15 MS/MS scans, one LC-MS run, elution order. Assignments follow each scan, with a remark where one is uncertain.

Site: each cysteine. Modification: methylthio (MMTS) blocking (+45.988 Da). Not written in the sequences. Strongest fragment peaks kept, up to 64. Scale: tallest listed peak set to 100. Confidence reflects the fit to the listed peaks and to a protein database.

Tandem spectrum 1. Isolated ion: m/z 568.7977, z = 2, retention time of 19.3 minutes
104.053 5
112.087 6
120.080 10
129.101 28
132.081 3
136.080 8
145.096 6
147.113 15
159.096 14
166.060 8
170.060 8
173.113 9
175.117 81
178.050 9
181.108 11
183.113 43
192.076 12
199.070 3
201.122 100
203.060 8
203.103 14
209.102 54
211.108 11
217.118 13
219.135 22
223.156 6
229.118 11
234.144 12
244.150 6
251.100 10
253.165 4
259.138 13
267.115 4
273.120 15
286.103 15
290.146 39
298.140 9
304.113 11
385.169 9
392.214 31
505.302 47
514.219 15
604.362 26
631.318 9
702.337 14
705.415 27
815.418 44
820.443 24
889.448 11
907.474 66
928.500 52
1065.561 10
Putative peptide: EVSDTVLASSK as its M+1 isotope
Chance of being right: 99%
Other candidates: none close
Modifications: none; Elemental formula: C47H82N12O20; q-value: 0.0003; Order not shown by the fragments: E1-V2
Explained peaks: 129.101 is y1-H2O, 147.113 is y1, 201.122 is a2, 211.108 is b2-H2O, 217.118 is y2-NH3, 229.118 is b2, 234.144 is y2, 244.150 is y5-H2O^2, 286.103 is int SDT-H2O, 298.140 is b3-H2O, 304.113 is int SDT, 392.214 is y4, 505.302 is y5, 514.219 is b5-H2O, 604.362 is y6, 705.415 is y7, 815.418 is b8, 820.443 is y8, 907.474 is y9

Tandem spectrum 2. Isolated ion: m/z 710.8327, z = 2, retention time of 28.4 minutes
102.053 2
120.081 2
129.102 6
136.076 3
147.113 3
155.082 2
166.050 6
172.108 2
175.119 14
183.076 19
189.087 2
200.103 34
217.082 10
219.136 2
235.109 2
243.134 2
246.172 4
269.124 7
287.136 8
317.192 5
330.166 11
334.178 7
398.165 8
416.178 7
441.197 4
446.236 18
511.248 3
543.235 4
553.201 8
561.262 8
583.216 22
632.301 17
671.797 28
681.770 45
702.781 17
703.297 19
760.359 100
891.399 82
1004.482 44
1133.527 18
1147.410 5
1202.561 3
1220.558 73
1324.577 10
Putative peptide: AQSELMGAADEAAR as its M+1 isotope
Chance of being right: 99%
Other candidates: none close
Modifications: none; Elemental formula: C56H94N18O23S; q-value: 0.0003; Order not shown by the fragments: A1-Q2, G7-A8
Explained peaks: 172.108 is a2, 175.119 is y1, 183.076 is b2-NH3, 189.087 is int SE-CO, 200.103 is b2, 217.082 is int SE, 243.134 is int EL, 269.124 is b3-H2O, 287.136 is b3, 317.192 is y3, 330.166 is int SEL, 398.165 is b4-H2O, 416.178 is b4, 446.236 is y4, 511.248 is b5-H2O, 561.262 is y5, 632.301 is y6, 760.359 is y8, 891.399 is y9, 1004.482 is y10, 1133.527 is y11, 1220.558 is y12

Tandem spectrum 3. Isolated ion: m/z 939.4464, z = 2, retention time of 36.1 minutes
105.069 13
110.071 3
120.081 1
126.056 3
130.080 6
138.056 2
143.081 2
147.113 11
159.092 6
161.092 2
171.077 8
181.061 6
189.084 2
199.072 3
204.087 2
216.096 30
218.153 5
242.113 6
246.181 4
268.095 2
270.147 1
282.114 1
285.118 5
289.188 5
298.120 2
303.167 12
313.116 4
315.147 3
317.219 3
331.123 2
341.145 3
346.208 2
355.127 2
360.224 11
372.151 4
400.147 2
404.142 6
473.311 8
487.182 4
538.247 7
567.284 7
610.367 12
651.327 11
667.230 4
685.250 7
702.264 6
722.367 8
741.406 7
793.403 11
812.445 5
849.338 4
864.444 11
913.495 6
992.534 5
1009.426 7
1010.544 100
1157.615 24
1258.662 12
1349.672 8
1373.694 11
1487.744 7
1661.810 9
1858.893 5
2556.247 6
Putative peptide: SQSSNDTFPTAMHIAAAK as its M+1 isotope
Chance of being right: 99%
Other candidates: none close
Modifications: none; Elemental formula: C79H125N23O28S; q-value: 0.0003; Order not shown by the fragments: S1-Q2
Explained peaks: 110.071 is immonium H, 120.081 is immonium F, 143.081 is int AA, 147.113 is y1, 199.072 is b2-NH3, 216.096 is b2, 218.153 is y2, 270.147 is int PTA, 285.118 is b3-H2O, 289.188 is y3, 313.116 is int NDT-H2O, 331.123 is int NDT, 360.224 is y4, 372.151 is b4-H2O, 404.142 is int SSND, 473.311 is y5, 487.182 is b5-NH3, 538.247 is int PTAMH, 610.367 is y6, 651.327 is int PTAMHI, 702.264 is b7-H2O, 741.406 is y7, 812.445 is y8, 849.338 is b8-H2O, 913.495 is y9, 992.534 is y10-H2O, 1010.544 is y10, 1157.615 is y11, 1258.662 is y12, 1373.694 is y13, 1487.744 is y14, 1661.810 is y16

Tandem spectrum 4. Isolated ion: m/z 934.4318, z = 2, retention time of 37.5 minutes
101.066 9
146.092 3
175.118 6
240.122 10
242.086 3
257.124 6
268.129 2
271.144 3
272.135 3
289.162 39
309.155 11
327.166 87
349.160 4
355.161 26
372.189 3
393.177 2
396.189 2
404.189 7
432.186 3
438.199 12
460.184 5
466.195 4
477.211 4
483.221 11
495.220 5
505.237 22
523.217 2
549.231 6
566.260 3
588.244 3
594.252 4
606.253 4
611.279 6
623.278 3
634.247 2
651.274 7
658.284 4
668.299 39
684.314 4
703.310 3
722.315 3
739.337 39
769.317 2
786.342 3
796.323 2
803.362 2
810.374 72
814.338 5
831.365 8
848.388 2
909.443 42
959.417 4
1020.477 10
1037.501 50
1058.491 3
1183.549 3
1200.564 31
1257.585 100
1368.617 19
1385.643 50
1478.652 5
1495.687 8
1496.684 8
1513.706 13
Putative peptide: SD[-18.0106]GLQQGYQVAAYTDNR
Chance of being right: 60%
Other candidates: S[-18.0106]DGLQQGYQVAAYTDNR (confidence 30%)
These differ only in where the modification sits.
Explained peaks under the best match: 175.118 is y1, 257.124 is int QQ, 268.129 is int D[-18.0106]GL, 272.135 is y2-NH3, 289.162 is y2, 327.166 is a4, 355.161 is b4, 396.189 is int D[-18.0106]GLQ, 404.189 is y3, 466.195 is b5-NH3, 477.211 is int QQGY, 483.221 is b5, 505.237 is y4, 594.252 is b6-NH3, 611.279 is b6, 651.274 is b7-NH3, 668.299 is b7, 684.314 is y12-H2O^2, 722.315 is y6-NH3, 739.337 is y6, 810.374 is y7, 814.338 is b8-NH3, 831.365 is b8, 909.443 is y8, 959.417 is b9, 1020.477 is y9-NH3, 1037.501 is y9, 1058.491 is b10, 1200.564 is b12, 1257.585 is y11, 1368.617 is y12-NH3, 1385.643 is y12, 1495.687 is y13-H2O, 1496.684 is y13-NH3, 1513.706 is y13

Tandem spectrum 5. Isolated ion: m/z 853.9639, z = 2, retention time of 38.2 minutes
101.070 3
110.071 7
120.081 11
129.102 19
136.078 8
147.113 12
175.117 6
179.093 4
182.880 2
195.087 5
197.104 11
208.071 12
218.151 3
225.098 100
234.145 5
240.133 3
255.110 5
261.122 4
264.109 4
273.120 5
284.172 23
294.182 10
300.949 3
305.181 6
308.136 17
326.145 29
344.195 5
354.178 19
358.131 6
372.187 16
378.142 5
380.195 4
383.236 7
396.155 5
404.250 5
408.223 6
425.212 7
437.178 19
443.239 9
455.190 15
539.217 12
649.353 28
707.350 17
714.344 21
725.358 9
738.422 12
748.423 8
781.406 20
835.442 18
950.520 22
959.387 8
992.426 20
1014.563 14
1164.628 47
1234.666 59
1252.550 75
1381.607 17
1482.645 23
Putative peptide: GGVSAVAGGVTTVGSTVASK as its M+2 isotope
Chance of being right: 90%
Other candidates: none close
Modifications: none; Elemental formula: C71H125N21O27; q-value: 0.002; Order not shown by the fragments: G1-A5, A7-V10, G14-T16
Explained peaks: 129.102 is y1-H2O, 147.113 is y1, 234.145 is y2, 305.181 is y3, 344.195 is a5, 354.178 is b5-H2O, 372.187 is b5, 404.250 is y4, 649.353 is y7, 748.423 is y8, 950.520 is y10, 1234.666 is y14

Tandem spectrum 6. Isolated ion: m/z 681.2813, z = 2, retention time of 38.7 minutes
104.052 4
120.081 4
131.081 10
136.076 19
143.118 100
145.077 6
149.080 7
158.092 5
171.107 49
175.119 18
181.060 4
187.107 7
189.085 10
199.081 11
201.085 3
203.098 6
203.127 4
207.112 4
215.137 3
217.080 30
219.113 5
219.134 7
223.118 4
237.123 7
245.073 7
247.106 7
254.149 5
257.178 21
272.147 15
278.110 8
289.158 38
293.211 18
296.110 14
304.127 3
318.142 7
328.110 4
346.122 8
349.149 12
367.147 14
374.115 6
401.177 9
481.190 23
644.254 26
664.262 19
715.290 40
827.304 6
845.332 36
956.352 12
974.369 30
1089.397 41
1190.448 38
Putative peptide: GLTDEEAYN[+0.9840]ACK as its M+1 isotope
Chance of being right: 70%
Other candidates: GLTDEEAYNACK as its M+2 isotope (confidence 5%); other (confidence 25%)
Deamidation and a 13C precursor both add about 1 Da.
Explained peaks under the best match: 136.076 is immonium Y, 143.118 is a2, 254.149 is b3-H2O, 296.110 is y2, 367.147 is y3, 827.304 is y7-H2O, 845.332 is y7, 956.352 is y8-H2O, 974.369 is y8, 1089.397 is y9, 1190.448 is y10

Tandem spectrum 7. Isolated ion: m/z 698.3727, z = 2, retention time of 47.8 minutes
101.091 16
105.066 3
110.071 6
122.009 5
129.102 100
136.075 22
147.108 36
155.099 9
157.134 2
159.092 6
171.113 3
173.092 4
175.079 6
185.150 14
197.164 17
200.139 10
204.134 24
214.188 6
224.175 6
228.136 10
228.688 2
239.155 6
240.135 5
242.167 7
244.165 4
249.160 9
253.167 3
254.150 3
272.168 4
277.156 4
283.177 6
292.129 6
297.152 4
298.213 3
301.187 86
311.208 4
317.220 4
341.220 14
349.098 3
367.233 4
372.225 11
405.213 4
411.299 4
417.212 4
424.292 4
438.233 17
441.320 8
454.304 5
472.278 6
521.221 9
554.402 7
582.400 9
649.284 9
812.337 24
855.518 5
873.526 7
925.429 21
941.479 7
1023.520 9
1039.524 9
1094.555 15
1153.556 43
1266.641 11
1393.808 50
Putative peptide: KINLLYQCAPGK as its M+2 isotope
Chance of being right: 98%
Other candidates: none close
Modifications: only the fixed ones; Elemental formula: C62H104N16O16S2; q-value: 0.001; Order not shown by the fragments: K1-L4, G11-K12
Explained peaks: 129.102 is y1-H2O, 136.075 is immonium Y, 204.134 is y2, 214.188 is a2, 224.175 is b2-H2O, 283.177 is y3-H2O, 301.187 is y3, 341.220 is int INL, 349.098 is int QCA, 372.225 is y4, 405.213 is int LYQ, 454.304 is int INLL, 521.221 is y5, 554.402 is a5, 582.400 is b5, 649.284 is y6, 812.337 is y7, 855.518 is b7-H2O, 873.526 is b7, 925.429 is y8

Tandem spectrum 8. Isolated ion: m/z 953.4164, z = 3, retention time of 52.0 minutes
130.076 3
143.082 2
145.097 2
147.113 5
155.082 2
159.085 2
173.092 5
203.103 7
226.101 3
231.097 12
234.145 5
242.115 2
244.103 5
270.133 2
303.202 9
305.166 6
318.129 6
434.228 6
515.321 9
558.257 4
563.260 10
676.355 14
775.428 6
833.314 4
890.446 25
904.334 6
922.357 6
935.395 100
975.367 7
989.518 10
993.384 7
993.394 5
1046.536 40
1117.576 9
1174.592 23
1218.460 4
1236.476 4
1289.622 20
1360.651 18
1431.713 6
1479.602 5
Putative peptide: TESMDEGTAASSSATAADGAGVDVLEEASK as its M+1 isotope
Chance of being right: 90%
Other candidates: none close
Modifications: none; Elemental formula: C113H185N31O53S; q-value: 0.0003; Order not shown by the fragments: T1-E2, M4-A9, S11-T15, E27-A28
Explained peaks: 143.082 is int AA, 145.097 is int TA-CO, 147.113 is y1, 155.082 is int TA-H2O, 173.092 is int TA, 203.103 is a2, 231.097 is b2, 234.145 is y2, 318.129 is b3, 434.228 is y4, 563.260 is y5, 676.355 is y6, 775.428 is y7, 890.446 is y8, 904.334 is b9-H2O, 922.357 is b9, 975.367 is b10-H2O, 989.518 is y9, 993.384 is b10, 1046.536 is y10, 1117.576 is y11, 1174.592 is y12, 1236.476 is b13-H2O, 1289.622 is y13, 1360.651 is y14, 1431.713 is y15, 1479.602 is b16-H2O

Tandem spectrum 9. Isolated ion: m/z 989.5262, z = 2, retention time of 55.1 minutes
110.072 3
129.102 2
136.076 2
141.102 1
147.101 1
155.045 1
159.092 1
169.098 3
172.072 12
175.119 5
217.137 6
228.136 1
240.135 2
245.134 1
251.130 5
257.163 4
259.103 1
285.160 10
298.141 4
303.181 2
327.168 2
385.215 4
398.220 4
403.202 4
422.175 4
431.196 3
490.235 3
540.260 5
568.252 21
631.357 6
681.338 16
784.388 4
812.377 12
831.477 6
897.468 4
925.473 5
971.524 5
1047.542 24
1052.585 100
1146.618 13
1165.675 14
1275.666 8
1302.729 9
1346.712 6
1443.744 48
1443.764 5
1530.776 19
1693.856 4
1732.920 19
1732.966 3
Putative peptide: MIPADFHIPVQTQNPIR as its M+1 isotope
Chance of being right: 80%
Other candidates: other (confidence 20%)
Explained peaks: 110.072 is immonium H, 175.119 is y1, 217.137 is a2, 245.134 is b2, 398.220 is int FHI, 431.196 is int PADF, 568.252 is int PADFH, 681.338 is int PADFHI, 784.388 is a7, 812.377 is b7, 897.468 is a8, 925.473 is b8, 1052.585 is y9, 1165.675 is y10, 1302.729 is y11, 1732.920 is y15

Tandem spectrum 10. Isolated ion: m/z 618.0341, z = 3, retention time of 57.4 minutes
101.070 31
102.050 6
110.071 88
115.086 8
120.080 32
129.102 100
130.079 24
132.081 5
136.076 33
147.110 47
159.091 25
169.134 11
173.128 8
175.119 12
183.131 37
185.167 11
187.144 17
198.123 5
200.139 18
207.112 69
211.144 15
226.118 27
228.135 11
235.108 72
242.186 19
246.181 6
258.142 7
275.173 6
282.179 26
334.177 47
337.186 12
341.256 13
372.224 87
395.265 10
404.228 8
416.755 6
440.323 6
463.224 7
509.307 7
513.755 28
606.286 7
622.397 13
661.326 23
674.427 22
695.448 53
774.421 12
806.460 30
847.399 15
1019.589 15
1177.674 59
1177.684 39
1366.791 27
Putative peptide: SFVLKVPFTHPLIPQK as its M+1 isotope
Chance of being right: 99%
Other candidates: none close
Modifications: none; Elemental formula: C91H143N21O20; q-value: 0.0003; Order not shown by the fragments: S1-F2, L4-V6, P7-T9, P11-L12
Explained peaks: 101.070 is immonium Q, 110.071 is immonium H, 120.080 is immonium F, 129.102 is y1-H2O, 147.110 is y1, 198.123 is int PQ-CO, 207.112 is a2, 211.144 is int PL, 226.118 is int PQ, 235.108 is b2, 242.186 is int LK, 258.142 is y2-NH3, 275.173 is y2, 334.177 is b3, 341.256 is int VLK, 372.224 is y3, 416.755 is y7^2, 440.323 is int VLKV, 674.427 is b6, 695.448 is y6, 1019.589 is b9, 1177.674 is y10, 1366.791 is b12

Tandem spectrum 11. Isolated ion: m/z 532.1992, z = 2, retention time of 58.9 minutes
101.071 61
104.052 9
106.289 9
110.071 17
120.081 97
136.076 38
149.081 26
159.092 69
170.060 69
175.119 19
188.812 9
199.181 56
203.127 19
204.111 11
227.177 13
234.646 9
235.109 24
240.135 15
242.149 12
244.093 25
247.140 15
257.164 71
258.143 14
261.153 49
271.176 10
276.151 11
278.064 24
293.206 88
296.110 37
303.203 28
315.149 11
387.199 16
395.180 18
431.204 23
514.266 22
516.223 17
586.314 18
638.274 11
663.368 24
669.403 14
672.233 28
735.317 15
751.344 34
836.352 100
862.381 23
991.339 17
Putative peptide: AGDFCQVCK as its M+1 isotope
Chance of being right: 75%
Other candidates: other (confidence 25%)
Explained peaks: 101.071 is a2, 120.081 is immonium F, 244.093 is b3, 296.110 is y2, 395.180 is y3, 672.233 is y5, 991.339 is y8

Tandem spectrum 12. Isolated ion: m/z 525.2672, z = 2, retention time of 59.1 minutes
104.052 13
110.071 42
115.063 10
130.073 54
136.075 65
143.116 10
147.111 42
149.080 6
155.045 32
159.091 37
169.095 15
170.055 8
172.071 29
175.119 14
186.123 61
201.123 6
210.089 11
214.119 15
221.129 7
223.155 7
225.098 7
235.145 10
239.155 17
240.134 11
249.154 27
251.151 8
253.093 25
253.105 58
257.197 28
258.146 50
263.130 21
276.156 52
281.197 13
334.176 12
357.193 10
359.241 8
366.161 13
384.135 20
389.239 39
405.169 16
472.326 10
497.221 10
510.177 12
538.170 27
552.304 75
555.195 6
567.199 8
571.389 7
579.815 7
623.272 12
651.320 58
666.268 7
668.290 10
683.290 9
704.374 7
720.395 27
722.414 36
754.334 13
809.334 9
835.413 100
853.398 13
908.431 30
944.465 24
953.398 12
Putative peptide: NVDCVLLAR as its M+1 isotope
Chance of being right: 99%
Other candidates: none close
Modifications: only the fixed ones; Elemental formula: C43H77N13O13S2; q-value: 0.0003; Order not shown by the fragments: N1-V2, L7-A8
Explained peaks: 175.119 is y1, 186.123 is a2, 214.119 is b2, 359.241 is y3, 472.326 is y4, 571.389 is y5, 720.395 is y6, 835.413 is y7

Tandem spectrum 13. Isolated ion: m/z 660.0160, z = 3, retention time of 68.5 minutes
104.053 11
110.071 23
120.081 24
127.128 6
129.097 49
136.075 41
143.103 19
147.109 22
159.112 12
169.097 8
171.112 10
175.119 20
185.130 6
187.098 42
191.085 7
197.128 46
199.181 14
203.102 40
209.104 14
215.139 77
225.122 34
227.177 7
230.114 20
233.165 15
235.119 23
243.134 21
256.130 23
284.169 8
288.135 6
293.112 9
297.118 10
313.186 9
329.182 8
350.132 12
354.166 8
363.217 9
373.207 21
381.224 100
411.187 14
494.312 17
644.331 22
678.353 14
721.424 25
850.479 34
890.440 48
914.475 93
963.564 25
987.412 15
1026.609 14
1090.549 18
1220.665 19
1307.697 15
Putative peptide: ELEGAGLSGEALENLLPHK as its M+1 isotope
Chance of being right: 99%
Other candidates: none close
Modifications: none; Elemental formula: C86H141N23O30; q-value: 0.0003; Order not shown by the fragments: E1-L2, E3-L7, G9-A11, E13-L15, H18-K19
Explained peaks: 110.071 is immonium H, 215.139 is a2, 225.122 is b2-H2O, 243.134 is b2, 284.169 is y2, 329.182 is int AGLS, 354.166 is b3-H2O, 363.217 is y3-H2O, 381.224 is y3, 411.187 is b4-H2O, 494.312 is y4, 850.479 is y7, 963.564 is y8, 1220.665 is y11, 1307.697 is y12

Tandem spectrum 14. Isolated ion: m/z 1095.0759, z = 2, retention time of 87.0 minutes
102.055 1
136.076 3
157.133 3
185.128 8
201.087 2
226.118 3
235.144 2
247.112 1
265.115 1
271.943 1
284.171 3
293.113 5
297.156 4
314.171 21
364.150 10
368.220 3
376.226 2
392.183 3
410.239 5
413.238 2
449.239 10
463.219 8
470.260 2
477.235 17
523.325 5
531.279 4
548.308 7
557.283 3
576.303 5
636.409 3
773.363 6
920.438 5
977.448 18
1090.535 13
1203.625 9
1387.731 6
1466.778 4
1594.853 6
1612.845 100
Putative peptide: LAEYVPGAALLLGFSESWHK as its M+1 isotope
Chance of being right: 99%
Other candidates: none close
Modifications: none; Elemental formula: C104H154N24O28; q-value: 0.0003; Order not shown by the fragments: L1-A2, P6-A8, A9-L10, S15-E16, H19-K20
Explained peaks: 102.055 is immonium E, 136.076 is immonium Y, 157.133 is a2, 185.128 is b2, 201.087 is int AE, 226.118 is int PGA, 284.171 is y2, 293.113 is int EY, 297.156 is int PGAA, 314.171 is b3, 364.150 is int AEY, 392.183 is int EYV, 410.239 is int PGAAL, 449.239 is a4, 463.219 is int AEYV, 470.260 is y3, 477.235 is b4, 523.325 is int PGAALL, 548.308 is a5, 557.283 is y4, 576.303 is b5, 773.363 is y6, 920.438 is y7, 977.448 is y8, 1090.535 is y9, 1203.625 is y10, 1387.731 is y12, 1594.853 is y15-H2O, 1612.845 is y15

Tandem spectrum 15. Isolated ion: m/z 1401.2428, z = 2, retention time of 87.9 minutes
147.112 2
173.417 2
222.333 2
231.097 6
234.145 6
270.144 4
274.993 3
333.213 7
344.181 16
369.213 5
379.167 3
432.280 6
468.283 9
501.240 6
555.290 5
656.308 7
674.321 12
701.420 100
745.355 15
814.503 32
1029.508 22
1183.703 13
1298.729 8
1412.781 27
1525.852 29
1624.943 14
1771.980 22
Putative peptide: TELMAGAAANVFVINDAANILPTAVVSK as its M+1 isotope
Chance of being right: 75%
Other candidates: TELMAGAAAN[+0.9840]VFVINDAANILPTAVVSK (confidence 20%)
Deamidation and a 13C precursor both add about 1 Da.
Explained peaks under the best match: 147.112 is y1, 231.097 is b2, 234.145 is y2, 270.144 is int PTA, 333.213 is y3, 344.181 is b3, 369.213 is int PTAV, 432.280 is y4, 468.283 is int PTAVV, 656.308 is b7-H2O, 674.321 is b7, 701.420 is y7, 745.355 is b8, 814.503 is y8, 1029.508 is b11, 1183.703 is y12, 1298.729 is y13, 1412.781 is y14, 1525.852 is y15, 1624.943 is y16, 1771.980 is y17

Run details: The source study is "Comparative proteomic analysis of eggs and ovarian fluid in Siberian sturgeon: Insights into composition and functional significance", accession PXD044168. Organism of origin: Acipenser baerii. Comparative proteomic study of eggs and ovarian fluid collected from the same five hormonally stimulated Siberian sturgeon females in the spawning season. The aim was to characterise the protein composition of both materials and identify differentially abundant proteins and their functions. Egg proteins extracted in urea/CHAPS lysis buffer; FASP digestion with TCEP/MMTS and trypsin; Evosep One 88 min gradient on C18 AQ column; Orbitrap Exploris 480 data-dependent acquisition, top 40, HCD NCE 30%. Peptides were generated by digestion with trypsin. The measurements were made on Orbitrap Exploris 480.